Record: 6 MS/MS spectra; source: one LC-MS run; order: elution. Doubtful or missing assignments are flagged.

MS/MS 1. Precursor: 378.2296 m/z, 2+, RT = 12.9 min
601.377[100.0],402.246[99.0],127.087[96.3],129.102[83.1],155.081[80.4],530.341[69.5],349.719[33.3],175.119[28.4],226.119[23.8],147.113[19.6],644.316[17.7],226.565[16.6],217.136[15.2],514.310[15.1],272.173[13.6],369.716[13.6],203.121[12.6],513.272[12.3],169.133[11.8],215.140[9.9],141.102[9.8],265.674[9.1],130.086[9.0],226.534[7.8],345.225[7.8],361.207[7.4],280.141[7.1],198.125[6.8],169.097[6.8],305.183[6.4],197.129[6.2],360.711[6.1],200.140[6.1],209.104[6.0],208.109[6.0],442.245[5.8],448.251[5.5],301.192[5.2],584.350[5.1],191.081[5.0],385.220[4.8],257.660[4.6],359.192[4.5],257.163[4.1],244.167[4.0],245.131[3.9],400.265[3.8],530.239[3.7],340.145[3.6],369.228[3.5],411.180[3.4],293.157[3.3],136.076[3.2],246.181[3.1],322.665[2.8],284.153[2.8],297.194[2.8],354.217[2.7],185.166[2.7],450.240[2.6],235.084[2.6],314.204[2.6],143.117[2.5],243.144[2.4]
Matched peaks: 175.119 y(1) | 345.225 y(3) | 402.246 y(4) | 530.341 y(5) | 265.674 y(5)²⁺ | 601.377 y(6) | 301.192 y(6)²⁺ | 349.719 y(7)²⁺ | 155.081 b(2) | 226.119 b(3) | 354.217 b(4) | 385.220 y(4)-NH3 | 257.163 y(5)-NH3²⁺ | 584.350 y(6)-NH3 | 208.109 b(3)-H2O | 169.097 b(4)-NH3²⁺ | 127.087 a(2) | 198.125 a(3) | 369.228 prec-H2O²⁺ | 369.716 prec-NH3²⁺ | 200.140 internal AK | 243.144 internal KGG | 297.194 internal PAK
Best match: GPAKGGIR
Estimated confidence: high, 90%
Modifications: none
Theoretical neutral mass: 754.4450 Da
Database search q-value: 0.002
Observed mass: 754.445 Da

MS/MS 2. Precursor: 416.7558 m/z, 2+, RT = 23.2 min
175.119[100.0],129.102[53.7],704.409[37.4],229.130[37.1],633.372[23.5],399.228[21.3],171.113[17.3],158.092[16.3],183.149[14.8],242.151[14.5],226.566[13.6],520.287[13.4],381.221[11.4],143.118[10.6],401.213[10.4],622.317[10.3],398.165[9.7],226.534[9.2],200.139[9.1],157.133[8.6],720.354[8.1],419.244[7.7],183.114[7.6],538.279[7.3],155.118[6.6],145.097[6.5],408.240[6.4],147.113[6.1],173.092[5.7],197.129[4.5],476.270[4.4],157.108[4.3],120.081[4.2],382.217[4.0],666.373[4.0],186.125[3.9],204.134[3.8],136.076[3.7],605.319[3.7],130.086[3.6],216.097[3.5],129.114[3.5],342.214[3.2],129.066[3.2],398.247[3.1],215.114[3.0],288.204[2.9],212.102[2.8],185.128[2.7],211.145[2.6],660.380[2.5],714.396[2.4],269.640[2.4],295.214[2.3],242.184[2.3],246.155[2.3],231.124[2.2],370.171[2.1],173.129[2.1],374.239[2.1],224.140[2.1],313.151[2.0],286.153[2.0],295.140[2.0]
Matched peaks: 175.119 y(1) | 419.244 y(3) | 520.287 y(4) | 633.372 y(5) | 704.409 y(6) | 200.139 b(2) | 157.108 y(1)-H2O | 158.092 y(1)-NH3 | 183.114 b(2)-NH3 | 295.214 b(3)-H2O | 408.240 prec-NH3²⁺ | 120.081 imm. F | 129.114 imm. R
Best match: KAITPFR
Estimated confidence: high, 85%
Next best: something unlisted, very low, 15%
Modifications: none
Theoretical neutral mass: 831.4967 Da
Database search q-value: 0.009
Observed mass: 831.497 Da

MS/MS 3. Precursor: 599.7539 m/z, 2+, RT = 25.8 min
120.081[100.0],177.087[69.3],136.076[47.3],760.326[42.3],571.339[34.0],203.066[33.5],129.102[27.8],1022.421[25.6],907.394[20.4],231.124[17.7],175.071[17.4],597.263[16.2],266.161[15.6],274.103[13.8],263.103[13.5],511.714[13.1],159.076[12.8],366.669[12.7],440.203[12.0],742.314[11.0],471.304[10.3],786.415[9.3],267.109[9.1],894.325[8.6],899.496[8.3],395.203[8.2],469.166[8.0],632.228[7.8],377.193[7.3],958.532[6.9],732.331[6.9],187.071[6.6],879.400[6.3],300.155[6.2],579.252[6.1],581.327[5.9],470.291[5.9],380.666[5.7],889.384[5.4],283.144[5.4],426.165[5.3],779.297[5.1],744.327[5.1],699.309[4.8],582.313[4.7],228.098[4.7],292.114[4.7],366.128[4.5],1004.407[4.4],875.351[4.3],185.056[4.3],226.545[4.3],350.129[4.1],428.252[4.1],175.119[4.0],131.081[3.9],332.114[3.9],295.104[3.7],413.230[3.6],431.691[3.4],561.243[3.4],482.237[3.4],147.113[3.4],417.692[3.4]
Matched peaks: 147.113 y(1) | 267.109 b(2) | 469.166 b(4) | 632.228 b(5) | 779.297 b(6) | 894.325 b(7) | 129.102 y(1)-H2O | 274.103 internal DSA | 366.128 internal SDY | 426.165 internal DYF | 120.081 imm. F | 136.076 imm. Y
Best match: HESDYFDSAK
Estimated confidence: moderate, 70%
Next best: something unlisted, very low, 30%
Observed mass: 1197.493 Da

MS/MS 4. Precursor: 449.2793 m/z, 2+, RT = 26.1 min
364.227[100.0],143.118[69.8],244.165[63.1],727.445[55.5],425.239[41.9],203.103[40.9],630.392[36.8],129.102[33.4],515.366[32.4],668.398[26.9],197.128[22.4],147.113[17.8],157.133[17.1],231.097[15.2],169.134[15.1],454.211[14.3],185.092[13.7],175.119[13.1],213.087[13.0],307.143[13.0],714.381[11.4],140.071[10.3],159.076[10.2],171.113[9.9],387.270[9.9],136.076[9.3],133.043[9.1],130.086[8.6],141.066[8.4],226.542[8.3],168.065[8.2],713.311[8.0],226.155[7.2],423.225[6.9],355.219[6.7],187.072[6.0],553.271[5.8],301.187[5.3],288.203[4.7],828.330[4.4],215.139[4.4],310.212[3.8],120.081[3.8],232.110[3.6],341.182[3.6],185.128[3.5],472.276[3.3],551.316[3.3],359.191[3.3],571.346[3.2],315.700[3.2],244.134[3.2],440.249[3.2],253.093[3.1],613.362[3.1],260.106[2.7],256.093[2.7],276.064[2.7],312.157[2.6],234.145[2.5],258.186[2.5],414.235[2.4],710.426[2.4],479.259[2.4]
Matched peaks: 175.119 y(1) | 288.203 y(2) | 387.270 y(3) | 515.366 y(4) | 258.186 y(4)²⁺ | 630.392 y(5) | 315.700 y(5)²⁺ | 727.445 y(6) | 364.227 y(6)²⁺ | 171.113 b(2) | 613.362 y(5)-NH3 | 710.426 y(6)-NH3 | 355.219 y(6)-H2O²⁺ | 143.118 a(2) | 341.182 internal PDK | 440.249 internal PDKV
Best match: GLPDKVIR
Estimated confidence: high, 95%
Modifications: none
Theoretical neutral mass: 896.5444 Da
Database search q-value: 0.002
Observed mass: 896.544 Da

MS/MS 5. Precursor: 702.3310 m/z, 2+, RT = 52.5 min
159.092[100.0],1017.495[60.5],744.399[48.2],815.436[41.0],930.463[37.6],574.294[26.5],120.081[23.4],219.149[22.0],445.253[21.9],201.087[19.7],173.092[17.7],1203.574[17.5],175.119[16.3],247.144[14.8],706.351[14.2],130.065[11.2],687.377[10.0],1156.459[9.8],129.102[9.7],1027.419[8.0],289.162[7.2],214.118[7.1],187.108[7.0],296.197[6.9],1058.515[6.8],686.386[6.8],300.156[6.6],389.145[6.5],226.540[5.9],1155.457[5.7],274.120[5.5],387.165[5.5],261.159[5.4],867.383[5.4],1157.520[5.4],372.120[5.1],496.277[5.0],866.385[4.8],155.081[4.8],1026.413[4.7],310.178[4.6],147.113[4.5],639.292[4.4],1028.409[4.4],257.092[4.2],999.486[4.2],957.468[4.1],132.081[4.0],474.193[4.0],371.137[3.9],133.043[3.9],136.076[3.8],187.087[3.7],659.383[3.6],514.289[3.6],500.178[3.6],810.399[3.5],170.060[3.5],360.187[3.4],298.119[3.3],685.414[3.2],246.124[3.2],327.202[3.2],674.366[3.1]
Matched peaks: nothing assigned
Best match: no reliable match
Observed mass: 1402.647 Da

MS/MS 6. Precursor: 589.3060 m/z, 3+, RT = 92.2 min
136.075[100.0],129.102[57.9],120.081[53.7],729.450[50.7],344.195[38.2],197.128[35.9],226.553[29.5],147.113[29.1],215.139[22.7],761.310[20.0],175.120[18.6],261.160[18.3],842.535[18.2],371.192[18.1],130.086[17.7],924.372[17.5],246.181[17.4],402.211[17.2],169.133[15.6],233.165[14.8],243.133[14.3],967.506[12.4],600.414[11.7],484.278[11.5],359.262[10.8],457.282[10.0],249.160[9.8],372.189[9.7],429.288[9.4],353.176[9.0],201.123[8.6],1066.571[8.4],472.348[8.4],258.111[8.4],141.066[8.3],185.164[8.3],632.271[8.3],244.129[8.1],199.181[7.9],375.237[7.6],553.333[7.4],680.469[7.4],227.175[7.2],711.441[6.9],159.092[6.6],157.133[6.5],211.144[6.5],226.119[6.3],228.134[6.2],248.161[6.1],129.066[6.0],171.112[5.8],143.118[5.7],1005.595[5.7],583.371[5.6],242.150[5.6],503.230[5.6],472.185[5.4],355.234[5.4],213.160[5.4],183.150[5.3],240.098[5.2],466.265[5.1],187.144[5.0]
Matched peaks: nothing assigned
Best match: unidentified
Observed mass: 1764.896 Da

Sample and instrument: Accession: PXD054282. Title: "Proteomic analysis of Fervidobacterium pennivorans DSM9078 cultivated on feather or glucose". The sample originates from Fervidobacterium pennivorans DSM 9078. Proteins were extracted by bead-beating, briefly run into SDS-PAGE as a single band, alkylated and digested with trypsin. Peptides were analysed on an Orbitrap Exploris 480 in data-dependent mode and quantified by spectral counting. Sample details: strain: DSM 9078; genome: CP003260. The proteins were cleaved with trypsin. Acquisition was done on Orbitrap Exploris 480.